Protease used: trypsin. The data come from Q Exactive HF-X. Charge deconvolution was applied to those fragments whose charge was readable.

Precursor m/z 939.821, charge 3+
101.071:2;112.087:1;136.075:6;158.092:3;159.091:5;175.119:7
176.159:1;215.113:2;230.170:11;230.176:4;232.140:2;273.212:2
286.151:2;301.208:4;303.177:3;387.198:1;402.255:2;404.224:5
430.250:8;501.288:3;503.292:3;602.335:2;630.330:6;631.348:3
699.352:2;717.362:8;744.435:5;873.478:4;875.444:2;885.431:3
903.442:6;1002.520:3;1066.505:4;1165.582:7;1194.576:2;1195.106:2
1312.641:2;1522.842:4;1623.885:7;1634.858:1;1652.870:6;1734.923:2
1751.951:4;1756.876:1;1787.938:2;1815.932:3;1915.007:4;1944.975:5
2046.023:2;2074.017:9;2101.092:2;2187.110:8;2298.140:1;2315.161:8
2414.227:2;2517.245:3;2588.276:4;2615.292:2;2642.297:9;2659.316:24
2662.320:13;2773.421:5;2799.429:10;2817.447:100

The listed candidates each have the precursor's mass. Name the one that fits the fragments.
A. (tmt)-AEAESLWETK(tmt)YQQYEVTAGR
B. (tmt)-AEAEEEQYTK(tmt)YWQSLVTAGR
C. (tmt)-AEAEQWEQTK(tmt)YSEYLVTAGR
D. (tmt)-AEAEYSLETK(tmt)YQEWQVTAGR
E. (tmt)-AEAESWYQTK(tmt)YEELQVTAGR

E ((tmt)-AEAESWYQTK(tmt)YEELQVTAGR).

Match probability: 0.99
Assignments:
immonium Q	101.071
immonium R-NH3	112.087
immonium Y	136.075
y1-NH3	158.092
immonium W	159.091
y1	175.119
y2-NH3	215.113
intact tag	230.170
y2	232.140
a1	273.212
y3-NH3	286.151
b1	301.208
y3	303.177
y4-NH3	387.198
a2	402.255
y4	404.224
b2	430.250
b3	501.288
y5	503.292
a4	602.335
b4	630.330
y6	631.348
b5-H2O	699.352
b5	717.362
y7	744.435
y8	873.478
a6	875.444
b6-H2O	885.431
b6	903.442
y9	1002.520
b7	1066.505
y10	1165.582
y11	1522.842
y12	1623.885
b10-H2O	1634.858
b10	1652.870
y13-NH3	1734.923
y13	1751.951
a11	1787.938
b11	1815.932
y14	1915.007
b12	1944.975
a13	2046.023
b13	2074.017
y15	2101.092
b14	2187.110
b15-NH3	2298.140
b15	2315.161
b16	2414.227
y19	2517.245
precursor	2817.447